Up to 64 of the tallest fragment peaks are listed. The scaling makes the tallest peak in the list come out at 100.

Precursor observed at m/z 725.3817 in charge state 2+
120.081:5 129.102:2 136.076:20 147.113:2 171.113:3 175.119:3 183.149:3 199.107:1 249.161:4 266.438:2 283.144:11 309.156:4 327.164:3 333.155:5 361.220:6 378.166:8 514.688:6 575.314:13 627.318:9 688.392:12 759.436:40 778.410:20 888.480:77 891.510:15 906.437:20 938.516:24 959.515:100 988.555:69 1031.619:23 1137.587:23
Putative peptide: VDYLAEAIVDSVR
P(correct): 0.99
Backbone bonds with an ion: 7 of 12
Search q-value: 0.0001
Protein match: Aspartate aminotransferase (CHLRE_02g097900v5, A8I263)
Residues: 414-426
Organism: Chlamydomonas reinhardtii
Peak labels: 136.076 -> imm Y; 175.119 -> y1; 361.220 -> y3; 378.166 -> b3; 575.314 -> y5; 759.436 -> y7; 888.480 -> y8; 959.515 -> y9

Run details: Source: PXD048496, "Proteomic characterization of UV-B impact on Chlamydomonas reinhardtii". This sample is of Chlamydomonas reinhardtii origin. Cells disrupted with glass beads; membrane-enriched pellet solubilized in SDS/Laemmli, stacked in NuPAGE gel, in-gel trypsin digestion; nanoLC-MS/MS on a C18 column with 120-min gradient, Q Exactive HF, label-free. Conditions of this sample: material: cells, membrane-enriched pellet; treatment: control (UV-B blocked); time: 16 h; medium: High Salt Medium. The protein sample was treated with trypsin for digestion. Spectrometer: Q Exactive HF.